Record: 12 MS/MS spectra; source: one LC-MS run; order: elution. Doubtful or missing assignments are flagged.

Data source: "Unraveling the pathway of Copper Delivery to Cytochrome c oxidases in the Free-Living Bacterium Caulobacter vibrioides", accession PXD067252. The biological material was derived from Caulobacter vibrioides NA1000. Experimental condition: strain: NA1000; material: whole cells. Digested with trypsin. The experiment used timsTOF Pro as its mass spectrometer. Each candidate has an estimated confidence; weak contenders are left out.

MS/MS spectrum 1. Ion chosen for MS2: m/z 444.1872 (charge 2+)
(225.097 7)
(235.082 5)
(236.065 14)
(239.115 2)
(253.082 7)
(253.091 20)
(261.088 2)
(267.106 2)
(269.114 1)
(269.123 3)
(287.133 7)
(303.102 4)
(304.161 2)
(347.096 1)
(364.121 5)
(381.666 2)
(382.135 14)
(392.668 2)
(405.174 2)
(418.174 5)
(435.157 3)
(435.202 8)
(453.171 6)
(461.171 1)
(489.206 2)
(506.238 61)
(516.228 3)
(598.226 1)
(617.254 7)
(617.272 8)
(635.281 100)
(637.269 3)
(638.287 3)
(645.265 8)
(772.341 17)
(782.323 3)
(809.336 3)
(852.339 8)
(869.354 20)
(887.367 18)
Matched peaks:
304.161 → y2 +ER
435.202 → y3 +M
506.238 → y4 +A
635.281 → y5 +E
772.341 → y6 +H
253.091 → b2 +DH
382.135 → b3 +E
453.171 → b4 +A
287.133 → y2-NH3
418.174 → y3-NH3
617.272 → y5-H2O
235.082 → b2-H2O
364.121 → b3-H2O
435.157 → b4-H2O
225.097 → a2
887.367 → p
239.115 → int. HE-CO
261.088 → int. ME
267.106 → int. HE
461.171 → int. EAME
Call: DHEAMER - very high
Theoretical neutral mass: 886.3603 Da
Precursor mass error: -0.5 ppm
Protein match: Carbamoyl phosphate synthase large chain (carB, Q9A4D6)
Protein positions: 742-748

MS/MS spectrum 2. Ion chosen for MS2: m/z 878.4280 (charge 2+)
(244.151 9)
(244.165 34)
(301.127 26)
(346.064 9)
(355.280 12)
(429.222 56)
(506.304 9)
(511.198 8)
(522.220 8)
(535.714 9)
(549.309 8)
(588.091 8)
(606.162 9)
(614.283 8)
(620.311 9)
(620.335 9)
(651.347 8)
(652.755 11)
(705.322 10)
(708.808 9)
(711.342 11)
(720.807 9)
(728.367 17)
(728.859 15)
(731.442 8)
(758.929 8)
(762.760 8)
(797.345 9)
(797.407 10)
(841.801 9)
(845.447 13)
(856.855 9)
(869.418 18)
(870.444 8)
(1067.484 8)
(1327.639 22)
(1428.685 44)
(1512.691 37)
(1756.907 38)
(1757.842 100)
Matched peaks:
244.165 → y2 +PK
711.342 → y6
1327.639 → y12
728.367 → y13(2+) +K
301.127 → b2 +YH
429.222 → b3 +K
1512.691 → b13
869.418 → p-H2O(2+)
Call: YHKPTGLM[Oxidation]TTHNDPK - high
Theoretical neutral mass: 1754.8410 Da
Precursor mass error: +0.3 ppm
Protein match: Pseudouridine synthase (CCNA_00230, A0A0H3C6A3)
Protein positions: 90-104

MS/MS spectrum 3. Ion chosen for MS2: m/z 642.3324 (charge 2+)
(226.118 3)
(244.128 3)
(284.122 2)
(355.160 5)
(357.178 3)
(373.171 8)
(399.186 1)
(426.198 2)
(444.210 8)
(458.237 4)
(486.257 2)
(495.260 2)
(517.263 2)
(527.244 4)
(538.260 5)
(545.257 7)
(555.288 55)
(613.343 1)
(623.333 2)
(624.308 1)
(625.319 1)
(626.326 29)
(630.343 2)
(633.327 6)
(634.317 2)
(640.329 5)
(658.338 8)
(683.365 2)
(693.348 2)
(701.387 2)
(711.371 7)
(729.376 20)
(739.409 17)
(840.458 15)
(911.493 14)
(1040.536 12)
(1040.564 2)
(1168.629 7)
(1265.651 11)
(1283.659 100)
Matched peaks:
458.237 → y4
555.288 → y5 +P
626.326 → y6 +A
739.409 → y7 +L
840.458 → y8 +T
911.493 → y9 +A
1040.536 → y10 +E
1168.629 → y11 +K
244.128 → b2 +DK
373.171 → b3 +E
444.210 → b4 +A
545.257 → b5 +T
658.338 → b6 +L
729.376 → b7 +A
538.260 → y5-NH3
226.118 → b2-H2O
355.160 → b3-H2O
426.198 → b4-H2O
527.244 → b5-H2O
640.329 → b6-H2O
711.371 → b7-H2O
517.263 → a5
630.343 → a6
701.387 → a7
633.327 → p-H2O(2+)
1283.659 → p
284.122 → int. PGE
Call: DKEATLAPPGER - very high
Theoretical neutral mass: 1282.6517 Da
Precursor mass error: -1.2 ppm
Protein match: Outer membrane protein assembly factor BamD (bamD, Q9A6U9)
Protein positions: 282-293

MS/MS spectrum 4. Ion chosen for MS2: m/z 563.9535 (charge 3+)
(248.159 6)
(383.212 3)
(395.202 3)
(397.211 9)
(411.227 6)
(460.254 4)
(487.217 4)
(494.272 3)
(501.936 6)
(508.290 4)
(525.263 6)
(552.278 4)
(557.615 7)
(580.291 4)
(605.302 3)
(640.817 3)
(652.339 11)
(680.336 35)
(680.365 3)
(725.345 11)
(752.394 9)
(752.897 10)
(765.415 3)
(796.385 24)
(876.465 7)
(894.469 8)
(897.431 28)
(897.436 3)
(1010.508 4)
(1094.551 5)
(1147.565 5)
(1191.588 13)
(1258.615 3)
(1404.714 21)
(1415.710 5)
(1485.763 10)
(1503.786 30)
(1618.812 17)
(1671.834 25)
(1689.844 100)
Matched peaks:
248.159 → y2 +TK
411.227 → y3 +Y
725.345 → y6 +ENA
796.385 → y7 +A
897.431 → y8 +T
1010.508 → y9 +L
1147.565 → y10 +H
1404.714 → y12 +KE
1503.786 → y13 +V
752.394 → y13(2+)
1618.812 → y14 +D
680.336 → b6
397.211 → b7(2+) +L
894.469 → b8 +T
1094.551 → b10 +AE
1258.615 → y11-H2O
1485.763 → y13-H2O
525.263 → b5-H2O
876.465 → b8-H2O
652.339 → a6
1689.844 → p
395.202 → int. KEH
494.272 → int. VKEH
508.290 → int. KEHL
752.897 → y13(2+)+i
Call: ADVKEHLTAENAYTK - very high
Theoretical neutral mass: 1688.8370 Da
Precursor mass error: +1.0 ppm
Protein match: Protease II PtrB (ptrB, A0A0H3C724)
Protein positions: 81-95

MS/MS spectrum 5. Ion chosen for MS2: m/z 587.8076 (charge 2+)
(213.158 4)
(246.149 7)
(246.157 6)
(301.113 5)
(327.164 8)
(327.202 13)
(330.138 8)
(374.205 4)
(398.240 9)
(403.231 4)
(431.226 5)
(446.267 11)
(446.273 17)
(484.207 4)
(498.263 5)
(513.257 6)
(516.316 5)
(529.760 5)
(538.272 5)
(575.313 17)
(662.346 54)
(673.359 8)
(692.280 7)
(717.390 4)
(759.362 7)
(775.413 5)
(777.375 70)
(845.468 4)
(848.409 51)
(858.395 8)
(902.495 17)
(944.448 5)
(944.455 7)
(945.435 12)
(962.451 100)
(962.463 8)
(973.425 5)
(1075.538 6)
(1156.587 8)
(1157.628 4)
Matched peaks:
246.157 → y2 +AR
446.273 → y4 +SI
575.313 → y5 +E
662.346 → y6 +S
777.375 → y7 +D
848.409 → y8 +A
962.451 → y9 +N
1075.538 → y10 +L
538.272 → y10(2+)
213.158 → b2 +VL
327.202 → b3 +N
398.240 → b4 +A
759.362 → y7-H2O
944.448 → y9-H2O
945.435 → y9-NH3
529.760 → y10-NH3(2+)
301.113 → int. NAD
Call: VLNADSESIAR - very high
Theoretical neutral mass: 1173.5990 Da
Precursor mass error: +1.4 ppm
Protein match: Lysophospholipase L2 (CCNA_02336, A0A0H3CAE8)
Protein positions: 264-274

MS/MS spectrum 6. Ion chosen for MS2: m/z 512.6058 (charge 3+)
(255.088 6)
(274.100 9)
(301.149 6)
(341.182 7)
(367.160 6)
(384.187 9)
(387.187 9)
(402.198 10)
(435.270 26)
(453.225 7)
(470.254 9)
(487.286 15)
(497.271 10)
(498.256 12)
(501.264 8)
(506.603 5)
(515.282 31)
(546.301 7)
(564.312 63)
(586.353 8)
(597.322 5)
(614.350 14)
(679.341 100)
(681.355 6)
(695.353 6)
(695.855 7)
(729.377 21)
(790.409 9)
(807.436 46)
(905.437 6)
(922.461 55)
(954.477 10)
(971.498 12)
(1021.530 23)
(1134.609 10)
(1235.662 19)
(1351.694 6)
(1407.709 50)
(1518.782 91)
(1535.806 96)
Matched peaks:
435.270 → y3 +FIR
564.312 → y4 +E
679.341 → y5 +D
807.436 → y6 +K
922.461 → y7 +D
1021.530 → y8 +V
1134.609 → y9 +I
1235.662 → y10 +T
1407.709 → y12 +GD
301.149 → b3 +KGD
402.198 → b4 +T
515.282 → b5 +I
614.350 → b6 +V
729.377 → b7 +D
681.355 → b12(2+)
546.301 → y4-H2O
790.409 → y6-NH3
905.437 → y7-NH3
453.225 → y7-NH3(2+)
695.353 → y12-H2O(2+)
384.187 → b4-H2O
497.271 → b5-H2O
498.256 → b5-NH3
597.322 → b6-NH3
487.286 → a5
586.353 → a6
506.603 → p-H2O(3+)
1535.806 → p
274.100 → int. GDT
387.187 → int. GDTI
695.855 → y12-H2O(2+)+i
Call: KGDTIVDKDEFIR - very high
Theoretical neutral mass: 1534.7991 Da
Precursor mass error: -2.3 ppm
Protein match: Acetyl-CoA acetyltransferase (CCNA_00544, A0A0H3C5Q0)
Protein positions: 207-219

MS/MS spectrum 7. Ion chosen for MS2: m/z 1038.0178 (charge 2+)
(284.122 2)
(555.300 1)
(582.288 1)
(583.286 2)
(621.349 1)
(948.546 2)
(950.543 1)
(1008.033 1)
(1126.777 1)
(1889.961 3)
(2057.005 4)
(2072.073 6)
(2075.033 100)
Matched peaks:
948.546 → y8
1889.961 → y17
582.288 → b6
2075.033 → p
Call: NAPADIPDAFDPNKTHVPR - low

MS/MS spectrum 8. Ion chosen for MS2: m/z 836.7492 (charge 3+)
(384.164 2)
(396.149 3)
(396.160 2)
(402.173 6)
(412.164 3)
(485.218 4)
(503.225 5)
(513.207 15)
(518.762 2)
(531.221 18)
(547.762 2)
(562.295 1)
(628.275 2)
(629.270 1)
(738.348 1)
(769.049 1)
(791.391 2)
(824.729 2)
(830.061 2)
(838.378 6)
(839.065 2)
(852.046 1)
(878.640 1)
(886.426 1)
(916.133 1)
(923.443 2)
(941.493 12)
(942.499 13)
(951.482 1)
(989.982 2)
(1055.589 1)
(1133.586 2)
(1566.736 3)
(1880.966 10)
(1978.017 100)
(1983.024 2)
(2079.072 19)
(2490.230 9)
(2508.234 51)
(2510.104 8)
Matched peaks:
942.499 → y9
1055.589 → y10 +L
1880.966 → y17
1978.017 → y18 +P
2079.072 → y19 +T
531.221 → b5
628.275 → b6 +P
1566.736 → b14
412.164 → b4-H2O
513.207 → b5-H2O
503.225 → a5
2508.234 → p
Call: EGGWTPPTQRPMDLPGLNEVSAR - low

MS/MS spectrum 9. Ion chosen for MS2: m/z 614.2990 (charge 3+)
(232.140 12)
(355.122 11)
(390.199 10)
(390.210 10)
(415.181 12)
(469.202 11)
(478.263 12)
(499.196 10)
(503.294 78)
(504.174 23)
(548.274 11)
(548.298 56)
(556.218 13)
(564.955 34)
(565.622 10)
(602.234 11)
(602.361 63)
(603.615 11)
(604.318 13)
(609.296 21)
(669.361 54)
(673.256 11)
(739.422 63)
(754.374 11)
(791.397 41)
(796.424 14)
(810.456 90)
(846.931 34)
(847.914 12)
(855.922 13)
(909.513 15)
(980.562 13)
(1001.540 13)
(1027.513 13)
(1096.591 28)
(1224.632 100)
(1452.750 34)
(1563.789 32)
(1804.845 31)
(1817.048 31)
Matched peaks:
232.140 → y2 +GR
390.210 → y4 +AS
503.294 → y5 +L
602.361 → y6 +V
739.422 → y7 +H
810.456 → y8 +A
980.562 → y10 +AV
548.298 → y11(2+) +D
1224.632 → y12 +E
669.361 → y13(2+) +L
1452.750 → y14 +D
791.397 → y15(2+) +E
504.174 → b4
1563.789 → y15-H2O
415.181 → int. EDAV
Call: MQEDLEDAVAHVLASGR - very high
Theoretical neutral mass: 1839.8785 Da
Precursor mass error: -1.8 ppm
Protein match: Acylamino-acid-releasing enzyme (CCNA_03839, A0A0H3CEH6)
Protein positions: 495-511

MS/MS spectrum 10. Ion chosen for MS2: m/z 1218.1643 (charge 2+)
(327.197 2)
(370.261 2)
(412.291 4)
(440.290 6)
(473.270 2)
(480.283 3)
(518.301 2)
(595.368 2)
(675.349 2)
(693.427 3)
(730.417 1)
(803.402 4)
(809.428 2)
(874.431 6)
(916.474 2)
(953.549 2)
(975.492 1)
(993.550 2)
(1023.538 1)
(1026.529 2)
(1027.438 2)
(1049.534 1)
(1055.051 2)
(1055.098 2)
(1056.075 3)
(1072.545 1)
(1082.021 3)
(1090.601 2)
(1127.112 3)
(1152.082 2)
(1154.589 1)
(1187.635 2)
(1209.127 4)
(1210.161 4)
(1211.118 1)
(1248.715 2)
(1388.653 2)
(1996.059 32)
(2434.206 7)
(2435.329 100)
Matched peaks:
675.349 → y7
803.402 → y8 +Q
874.431 → y9 +A
975.492 → y10 +T
1187.635 → y12 +VL
1996.059 → y20
1055.051 → y21(2+) +L
1090.601 → y22(2+) +A
327.197 → b4
440.290 → b5 +L
693.427 → b8 +PGV
1248.715 → b13
412.291 → a5
2435.329 → p
Call: ALAALPGVEQAQVVLTAQAAEGATR - high
Theoretical neutral mass: 2434.3180 Da
Precursor mass error: -1.6 ppm
Protein match: Iron-sulfur cluster carrier protein (CCNA_02180, A0A0H3CBE0)
Protein positions: 64-88

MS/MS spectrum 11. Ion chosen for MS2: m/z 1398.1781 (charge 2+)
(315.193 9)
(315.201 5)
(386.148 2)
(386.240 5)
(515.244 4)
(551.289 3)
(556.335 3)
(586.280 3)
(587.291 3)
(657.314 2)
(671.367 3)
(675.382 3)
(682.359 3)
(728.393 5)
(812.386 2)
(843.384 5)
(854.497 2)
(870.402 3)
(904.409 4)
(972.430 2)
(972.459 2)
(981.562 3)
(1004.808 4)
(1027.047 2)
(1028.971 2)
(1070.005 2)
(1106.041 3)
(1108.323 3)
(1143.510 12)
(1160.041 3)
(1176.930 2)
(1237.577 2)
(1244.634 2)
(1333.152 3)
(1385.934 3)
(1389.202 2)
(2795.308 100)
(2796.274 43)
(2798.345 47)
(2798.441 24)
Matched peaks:
315.201 → y3 +PAK
386.240 → y4 +A
556.335 → y6 +VA
671.367 → y7 +D
728.393 → y8 +G
1070.005 → y21(2+)
515.244 → b5
586.280 → b6 +A
657.314 → b7 +A
843.384 → b8 +W
1143.510 → b12
2795.308 → p
Call: NAESLAAWGAGDPVSFAYPYGDVAAPAK - high
Theoretical neutral mass: 2794.3239 Da
Precursor mass error: +6.4 ppm
Protein match: Chitooligosaccharide deacetylase (hfsH, A0A0H3C9Z1)
Protein positions: 128-155

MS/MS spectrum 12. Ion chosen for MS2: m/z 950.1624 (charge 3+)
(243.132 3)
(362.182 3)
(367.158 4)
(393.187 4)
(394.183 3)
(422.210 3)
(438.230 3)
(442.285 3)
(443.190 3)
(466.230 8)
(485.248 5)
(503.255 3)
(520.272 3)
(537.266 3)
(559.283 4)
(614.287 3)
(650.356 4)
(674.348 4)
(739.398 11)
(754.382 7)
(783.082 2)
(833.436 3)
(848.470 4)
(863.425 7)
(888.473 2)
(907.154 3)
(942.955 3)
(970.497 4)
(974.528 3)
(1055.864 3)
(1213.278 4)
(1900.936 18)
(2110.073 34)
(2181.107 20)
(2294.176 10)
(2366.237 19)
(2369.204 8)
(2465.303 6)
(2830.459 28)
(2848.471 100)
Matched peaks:
520.272 → y5
833.436 → y8 +ELA
970.497 → y9 +H
559.283 → y10(2+) +F
674.348 → y12(2+) +MV
2110.073 → y20
2181.107 → y21 +A
2294.176 → y22 +L
739.398 → b8
367.158 → b4-H2O
466.230 → b5-H2O
537.266 → b6-H2O
650.356 → b7-H2O
2848.471 → p
Call: EGPTVALAPHTAVGLSMVFHELATNSAK - high
Theoretical neutral mass: 2847.4589 Da
Precursor mass error: +2.3 ppm
Protein match: histidine kinase (CCNA_03003, A0A0H3CB64)
Protein positions: 441-468